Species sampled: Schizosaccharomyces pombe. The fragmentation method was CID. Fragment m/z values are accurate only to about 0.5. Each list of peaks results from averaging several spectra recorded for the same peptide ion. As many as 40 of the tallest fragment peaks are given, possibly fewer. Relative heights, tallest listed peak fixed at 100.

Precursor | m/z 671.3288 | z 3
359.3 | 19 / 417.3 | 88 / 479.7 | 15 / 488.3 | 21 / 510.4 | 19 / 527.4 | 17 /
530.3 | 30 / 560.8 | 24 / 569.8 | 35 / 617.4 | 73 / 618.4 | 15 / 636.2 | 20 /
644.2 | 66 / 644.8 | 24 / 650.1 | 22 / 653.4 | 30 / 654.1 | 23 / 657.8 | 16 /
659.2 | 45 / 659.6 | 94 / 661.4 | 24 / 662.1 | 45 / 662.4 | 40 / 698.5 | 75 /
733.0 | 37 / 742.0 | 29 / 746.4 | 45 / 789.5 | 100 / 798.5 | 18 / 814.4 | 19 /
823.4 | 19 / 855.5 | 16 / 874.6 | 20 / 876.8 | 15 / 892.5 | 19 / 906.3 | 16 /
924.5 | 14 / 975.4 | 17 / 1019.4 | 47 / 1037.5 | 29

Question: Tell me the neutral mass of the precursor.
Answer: The calculation (m/z − 1.00728) × 3 returns 2010.965 Da.

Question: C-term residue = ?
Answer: Arginine [R].

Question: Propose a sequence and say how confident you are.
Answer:
  NPFYTAETITQESLNQR | 0.99

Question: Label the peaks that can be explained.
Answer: 359.3 (b3+) | 417.3 (y3+) | 488.3 (y8++) | 510.4 (b9-H2O++) | 530.3 (y4+) | 560.8 (b10-H2O++) | 569.8 (b10++) | 617.4 (y5+) | 618.4 (y5+ 13C) | 698.5 (b12++) | 733.0 (b13-H2O++) | 742.0 (b13++) | 746.4 (y6+) | 789.5 (b14-H2O++) | 798.5 (b14++) | 823.4 (b7+) | 855.5 (b15++) | 874.6 (y7+) | 924.5 (b8+) | 975.4 (y8+) | 1037.5 (b9+)

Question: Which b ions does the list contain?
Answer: b3, b7, b8, b9, b10, b12, b13, b14 and b15.

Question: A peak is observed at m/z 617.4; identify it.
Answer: The annotation at m/z 617.4 is y5+, which stands for the last 5 residues (SLNQR), charge 1+.

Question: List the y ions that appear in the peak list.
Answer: y3, y4, y5, y6, y7 and y8.